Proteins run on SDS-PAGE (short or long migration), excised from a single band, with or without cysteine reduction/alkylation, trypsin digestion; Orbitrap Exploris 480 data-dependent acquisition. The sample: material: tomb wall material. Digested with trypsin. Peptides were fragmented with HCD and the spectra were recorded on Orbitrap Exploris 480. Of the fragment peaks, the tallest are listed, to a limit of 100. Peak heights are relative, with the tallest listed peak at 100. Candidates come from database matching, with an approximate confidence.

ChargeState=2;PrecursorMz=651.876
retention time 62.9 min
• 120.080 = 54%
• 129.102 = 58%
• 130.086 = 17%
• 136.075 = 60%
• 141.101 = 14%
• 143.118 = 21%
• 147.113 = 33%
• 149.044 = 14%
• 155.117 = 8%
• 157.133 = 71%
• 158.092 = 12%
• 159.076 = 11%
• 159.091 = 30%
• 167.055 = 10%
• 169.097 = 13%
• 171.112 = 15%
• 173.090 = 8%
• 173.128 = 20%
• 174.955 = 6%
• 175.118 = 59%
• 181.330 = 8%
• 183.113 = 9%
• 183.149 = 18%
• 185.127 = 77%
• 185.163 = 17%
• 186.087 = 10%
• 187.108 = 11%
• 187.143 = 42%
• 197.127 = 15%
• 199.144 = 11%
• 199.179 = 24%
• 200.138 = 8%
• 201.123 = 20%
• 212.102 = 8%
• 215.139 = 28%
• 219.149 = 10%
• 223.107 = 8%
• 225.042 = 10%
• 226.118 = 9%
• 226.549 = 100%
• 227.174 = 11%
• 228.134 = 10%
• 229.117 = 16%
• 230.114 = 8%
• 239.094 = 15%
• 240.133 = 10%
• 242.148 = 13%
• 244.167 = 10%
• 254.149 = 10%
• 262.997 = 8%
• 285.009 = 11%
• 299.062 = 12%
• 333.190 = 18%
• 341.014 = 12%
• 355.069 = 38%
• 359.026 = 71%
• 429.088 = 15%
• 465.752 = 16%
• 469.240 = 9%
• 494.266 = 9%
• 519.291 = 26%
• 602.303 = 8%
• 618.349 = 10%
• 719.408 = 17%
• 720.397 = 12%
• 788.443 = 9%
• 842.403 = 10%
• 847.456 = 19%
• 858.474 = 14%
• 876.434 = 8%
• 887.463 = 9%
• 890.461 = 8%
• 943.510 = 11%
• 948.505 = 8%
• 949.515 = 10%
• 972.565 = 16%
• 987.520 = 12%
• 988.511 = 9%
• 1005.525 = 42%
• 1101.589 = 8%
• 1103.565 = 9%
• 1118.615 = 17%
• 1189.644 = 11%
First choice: IALGTQTVSVWK
Assignment confidence: 99%
Modifications: none
Monoisotopic mass: 1301.7343 Da
Share of listed intensity explained: 33%
Bond coverage: 10 of 11
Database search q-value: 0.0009
Peaks accounted for: {"147.113": "y1", "333.190": "y2", "519.291": "y4", "618.349": "y5", "719.408": "y6", "847.456": "y7", "948.505": "y8", "1005.525": "y9", "1118.615": "y10", "1189.644": "y11", "185.127": "b2", "129.102": "y1-H2O", "130.086": "y1-NH3", "465.752": "y8-H2O²⁺", "987.520": "y9-H2O", "988.511": "y9-NH3", "494.266": "y9-H2O²⁺", "1101.589": "y10-NH3", "157.133": "a2", "242.148": "int ALG", "159.091": "W immonium", "949.515": "y8 iso1"}